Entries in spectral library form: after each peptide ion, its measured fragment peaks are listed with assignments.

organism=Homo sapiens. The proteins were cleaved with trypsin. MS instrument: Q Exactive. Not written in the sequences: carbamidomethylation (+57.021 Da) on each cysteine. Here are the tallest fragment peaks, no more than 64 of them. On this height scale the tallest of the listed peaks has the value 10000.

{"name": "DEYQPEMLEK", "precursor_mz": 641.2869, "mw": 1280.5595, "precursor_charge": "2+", "MZ": [136.08, 217.08, 227.10, 245.08, 258.14, 275.10, 276.16, 292.13, 338.13, 358.14, 362.13, 374.17, 389.24, 393.18, 408.14, 428.25, 428.71, 443.23, 469.17, 471.23, 520.28, 572.27, 582.26, 600.27, 649.33, 728.36, 746.37, 857.41, 1037.50], "RelativeIntensity": [551, 570, 211, 987, 109, 169, 126, 584, 235, 704, 171, 138, 386, 148, 306, 282, 123, 286, 336, 528, 984, 212, 193, 843, 307, 411, 10000, 3105, 1260], "ion": ["immonium Y", "a2", "int(PE)", "b2", "y2-H2O", "", "y2", "int(YQ)", "", "int(PEM)", "", "int(EML)", "y3", "", "b3", "", "y7-H2O 2+", "", "", "int(PEML)", "y4", "", "", "int(PEMLE)", "y5", "y6-H2O", "y6", "y7-NH3", "y8"]}
Match confidence: 0.99

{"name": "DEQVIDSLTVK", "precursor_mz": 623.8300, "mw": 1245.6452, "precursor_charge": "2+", "MZ": [147.11, 178.05, 181.06, 183.11, 200.14, 201.12, 210.03, 215.14, 217.08, 245.08, 246.18, 262.10, 298.14, 304.16, 316.15, 335.10, 347.23, 355.12, 373.14, 385.17, 397.20, 399.19, 427.18, 460.31, 472.21, 492.79, 498.25, 512.27, 547.34, 580.33, 611.34, 662.37, 775.46, 874.52, 1002.57], "RelativeIntensity": [150, 163, 179, 148, 188, 124, 107, 119, 898, 860, 117, 275, 156, 222, 110, 149, 706, 403, 2073, 119, 121, 509, 111, 207, 446, 692, 300, 239, 1926, 320, 611, 4241, 10000, 6396, 2092], "ion": ["y1", "", "", "int(SL-H2O)", "", "int(SL)", "", "int(LT)", "a2", "b2", "y2", "", "int(IDS-H2O)", "", "int(IDS)", "", "y3", "b3-H2O", "b3", "", "", "", "", "y4", "b4", "y9-H2O 2+", "", "", "y5", "", "", "y6", "y7", "y8", "y9"]}
Match confidence: 0.99

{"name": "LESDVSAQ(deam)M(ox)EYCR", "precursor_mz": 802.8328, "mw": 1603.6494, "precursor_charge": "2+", "MZ": [175.12, 211.01, 215.14, 243.13, 330.17, 332.11, 335.15, 381.14, 420.15, 427.18, 445.19, 498.21, 516.27, 556.33, 627.26, 710.29, 774.29, 822.45, 839.33, 879.47, 903.34, 910.37, 950.51, 974.38, 997.41, 1061.40, 1094.55, 1298.53, 1362.53], "RelativeIntensity": [120, 175, 578, 719, 115, 175, 106, 131, 152, 204, 595, 265, 198, 182, 403, 480, 1023, 2010, 1092, 3313, 1558, 2554, 1809, 1285, 10000, 7910, 6152, 7227, 3669], "ion": ["y1", "", "a2", "b2", "b3", "int(ESD)", "y2", "", "", "b4-H2O", "b4", "y3", "", "", "y4", "y5-CH4SO", "y5", "", "y6-CH4SO", "", "y6", "y7-CH4SO", "", "y7", "y8-CH4SO", "y8", "", "y11-CH4SO", "y11"]}
Match confidence: 0.99

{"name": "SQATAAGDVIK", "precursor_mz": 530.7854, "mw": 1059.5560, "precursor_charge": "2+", "MZ": [129.10, 130.09, 147.11, 171.08, 175.12, 181.06, 199.07, 216.10, 245.08, 260.20, 287.14, 343.16, 355.16, 359.27, 370.17, 398.17, 414.20, 416.18, 469.20, 474.29, 487.21, 497.23, 515.25, 568.27, 586.28, 602.35, 673.39, 742.36, 774.44, 845.47], "RelativeIntensity": [143, 144, 188, 175, 171, 395, 233, 1611, 110, 311, 430, 251, 103, 423, 126, 331, 301, 159, 416, 202, 241, 319, 419, 773, 724, 1786, 3108, 2180, 4270, 10000], "ion": ["y1-H2O", "y1-NH3", "y1", "", "", "", "b2-NH3", "b2", "", "y2", "b3", "int(AGDV)", "", "y3", "b4-H2O", "", "", "", "", "y4", "", "", "", "", "", "y6", "y7", "", "y8", "y9"]}
Match confidence: 0.99

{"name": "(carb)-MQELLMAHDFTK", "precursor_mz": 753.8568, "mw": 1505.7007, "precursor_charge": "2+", "MZ": [129.10, 136.08, 149.07, 175.05, 248.16, 253.09, 258.11, 260.11, 286.09, 303.11, 324.13, 344.13, 371.19, 389.15, 395.23, 415.13, 432.16, 455.17, 471.20, 501.20, 510.26, 530.45, 545.24, 568.25, 647.32, 657.83, 658.32, 718.35, 849.39, 962.48, 1075.56, 1204.60], "RelativeIntensity": [100, 213, 105, 282, 136, 139, 920, 534, 244, 1245, 132, 112, 149, 1550, 411, 614, 3518, 575, 198, 192, 1061, 213, 1202, 710, 3159, 547, 1323, 4924, 9204, 10000, 6675, 6372], "ion": ["y1-H2O", "", "", "b1", "y2", "int(HD)", "int(QE)", "", "b2-NH3", "b2", "int(AHD)", "", "int(QEL)", "", "y3", "b3-NH3", "b3", "int(MAHD)", "int(AHDF)", "", "y4", "", "b4", "", "y5", "y11-H2O 2+", "b5", "y6", "y7", "y8", "y9", "y10"]}
Match confidence: 0.85